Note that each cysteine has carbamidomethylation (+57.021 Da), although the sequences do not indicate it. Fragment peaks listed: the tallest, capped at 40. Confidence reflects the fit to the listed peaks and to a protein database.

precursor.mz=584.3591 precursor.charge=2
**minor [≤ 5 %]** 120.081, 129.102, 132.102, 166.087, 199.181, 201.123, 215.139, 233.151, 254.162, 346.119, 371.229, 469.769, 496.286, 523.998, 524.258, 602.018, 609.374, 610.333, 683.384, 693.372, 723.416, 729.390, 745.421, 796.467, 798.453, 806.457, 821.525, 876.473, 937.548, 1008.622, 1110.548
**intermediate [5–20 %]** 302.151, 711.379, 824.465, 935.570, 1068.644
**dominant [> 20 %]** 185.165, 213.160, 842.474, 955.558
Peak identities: 842.474 y7, 185.165 a2, 955.558 y8, 213.160 b2, 824.465 y7-H2O, 935.570 b8, 711.379 PRIENT internal, 1068.644 y9, 132.102 y1, 937.548 y8-H2O, 610.333 PRIEN internal, 821.525 b7, 233.151 y2, 745.421 y6, 254.162 PR internal, 215.139 y2-H2O, 469.769 y8-NH3++, 496.286 PRIE internal
Best hit: VIIPRIENTL
Assignment confidence: 99%
Also possible: nothing close
Mods: none; Formula: C53H94N14O15; Bonds covered: 7 of 9; From protein: V-type proton ATPase subunit D (vha-14, P34462); Taxon: Caenorhabditis elegans; Cleavage: one end was not made by the enzyme; Residues whose order the peaks leave open: R5-E7

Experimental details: The sample analysed here came from Caenorhabditis elegans. The sample: strain: syp-4::ha(ie29); gfp::cosa-1(meIs8); genotype: HA-tagged SYP-4, GFP-tagged COSA-1; material: meiotic nuclei from germline; time: young adult (48 hours after L1); medium: peptone-enriched nematode growth medium with E. coli OP50; treatment: bait: anti-HA antibody (SYP-4::HA); extract: anti-HA immunoprecipitation, in-gel digestion. The digesting enzyme was chymotrypsin.